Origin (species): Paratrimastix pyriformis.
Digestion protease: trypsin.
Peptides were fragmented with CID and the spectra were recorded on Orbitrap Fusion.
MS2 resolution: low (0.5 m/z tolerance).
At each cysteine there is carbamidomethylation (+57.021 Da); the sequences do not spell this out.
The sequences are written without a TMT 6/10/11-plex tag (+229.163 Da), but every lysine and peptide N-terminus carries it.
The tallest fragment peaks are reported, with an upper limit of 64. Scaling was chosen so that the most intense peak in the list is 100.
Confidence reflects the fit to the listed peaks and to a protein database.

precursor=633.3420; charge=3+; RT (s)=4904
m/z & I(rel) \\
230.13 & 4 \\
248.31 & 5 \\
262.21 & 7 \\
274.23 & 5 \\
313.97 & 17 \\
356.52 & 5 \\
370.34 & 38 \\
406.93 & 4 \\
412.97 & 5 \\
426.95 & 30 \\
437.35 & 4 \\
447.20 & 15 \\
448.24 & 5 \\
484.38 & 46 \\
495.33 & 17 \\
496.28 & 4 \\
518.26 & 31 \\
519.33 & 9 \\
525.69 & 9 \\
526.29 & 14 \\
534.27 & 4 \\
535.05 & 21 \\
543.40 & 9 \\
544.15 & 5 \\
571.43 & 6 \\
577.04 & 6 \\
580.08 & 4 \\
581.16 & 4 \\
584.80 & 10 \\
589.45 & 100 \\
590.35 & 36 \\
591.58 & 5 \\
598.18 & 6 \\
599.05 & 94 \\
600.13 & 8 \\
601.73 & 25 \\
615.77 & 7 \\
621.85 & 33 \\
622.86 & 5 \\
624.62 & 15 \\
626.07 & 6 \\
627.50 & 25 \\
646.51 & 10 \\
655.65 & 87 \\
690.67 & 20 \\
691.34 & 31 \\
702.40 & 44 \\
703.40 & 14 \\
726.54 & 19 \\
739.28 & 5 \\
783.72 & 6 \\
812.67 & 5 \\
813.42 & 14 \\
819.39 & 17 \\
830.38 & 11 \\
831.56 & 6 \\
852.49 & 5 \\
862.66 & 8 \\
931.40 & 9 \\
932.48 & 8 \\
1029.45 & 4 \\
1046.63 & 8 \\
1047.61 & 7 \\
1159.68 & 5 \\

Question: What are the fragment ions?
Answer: y2 +SR 262.21, y4 +NA 447.20, y5 +A 518.26, y6 +A 589.45, y7 +I 702.40, y8 +Q 830.38, y9 +T 931.40, y10 +D 1046.63, y11 +L 1159.68, b3 +GAH 495.33, b3 2+ 248.31, b4 2+ +M 313.97, b5 +L 739.28, b5 2+ 370.34, b6 +L 852.49, b6 2+ 426.95, b7 2+ +D 484.38, b8 2+ +T 535.05, b9 2+ +Q 599.05, b10 2+ +I 655.65, b11 2+ +A 691.34, b12 2+ +A 726.54, b14 2+ +NA 819.39, b15 2+ +S 862.66, y8-NH3 813.42, y10-NH3 1029.45, b10-H2O 2+ 646.51, parent-H2O 3+ 627.50, y4 isotope 448.24, b3 isotope 496.28, y5 isotope 519.33, y6 isotope 590.35, y7 isotope 703.40, y8 isotope 831.56

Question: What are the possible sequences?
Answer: GAHMLLDTQIAANASR - 99%

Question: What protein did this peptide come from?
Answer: Guanylate-binding protein 2 (PAPYR_4649, A0ABQ8ULM7), residues 415 to 430.

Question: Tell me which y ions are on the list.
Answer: y2, y4, y5, y6, y7, y8, y9, y10 and y11.

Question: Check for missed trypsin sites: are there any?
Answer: Zero missed sites.